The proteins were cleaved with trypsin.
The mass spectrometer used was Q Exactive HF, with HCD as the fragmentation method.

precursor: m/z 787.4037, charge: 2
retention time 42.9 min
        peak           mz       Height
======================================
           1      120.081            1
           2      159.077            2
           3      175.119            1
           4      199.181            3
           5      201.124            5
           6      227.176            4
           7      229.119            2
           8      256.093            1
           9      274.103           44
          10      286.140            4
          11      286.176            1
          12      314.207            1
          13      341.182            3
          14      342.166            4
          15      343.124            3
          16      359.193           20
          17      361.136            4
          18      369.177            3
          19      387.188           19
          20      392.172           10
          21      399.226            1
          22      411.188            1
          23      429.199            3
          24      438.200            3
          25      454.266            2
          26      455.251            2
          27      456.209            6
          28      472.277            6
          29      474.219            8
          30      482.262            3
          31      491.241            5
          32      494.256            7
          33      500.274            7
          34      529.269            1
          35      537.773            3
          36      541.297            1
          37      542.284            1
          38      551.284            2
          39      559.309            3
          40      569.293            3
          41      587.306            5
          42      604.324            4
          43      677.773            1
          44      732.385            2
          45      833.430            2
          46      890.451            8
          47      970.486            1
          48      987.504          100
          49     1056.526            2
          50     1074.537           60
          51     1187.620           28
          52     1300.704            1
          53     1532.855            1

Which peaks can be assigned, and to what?
175.119 is y1 | 392.172 is y3 | 491.241 is y4 | 604.324 is y5 | 732.385 is y6 | 833.430 is y7 | 890.451 is y8 | 987.504 is y9 | 494.256 is y9 2+ | 1074.537 is y10 | 537.773 is y10 2+ | 1187.620 is y11 | 1300.704 is y12 | 159.077 is b2 | 274.103 is b3 | 387.188 is b4 | 500.274 is b5 | 587.306 is b6 | 970.486 is b10 | 1056.526 is y10-H2O | 256.093 is b3-H2O | 369.177 is b4-H2O | 482.262 is b5-H2O | 569.293 is b6-H2O | 359.193 is a4 | 472.277 is a5 | 559.309 is a6 | 199.181 is int. IL-CO | 201.124 is int. LS | 227.176 is int. IL | 229.119 is int. DI | 286.140 is int. GDI | 314.207 is int. ILS | 399.226 is int. GDIL

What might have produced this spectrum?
{"TGDILSPGTQLVGC[Carbamidomethyl]R": 0.99}

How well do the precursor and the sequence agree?
Calculated m/z 787.4038 implies an error of -0.1 ppm.

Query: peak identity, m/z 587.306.
At m/z 587.306 the ion is b6, which denotes the first 6 residues (TGDILS), charge 1+.

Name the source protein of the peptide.
3-isopropylmalate dehydrogenase (leuB, P73960), residues 335 to 349.

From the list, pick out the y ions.
y1, y3, y4, y5, y6, y7, y8, y9, y10, y11 and y12.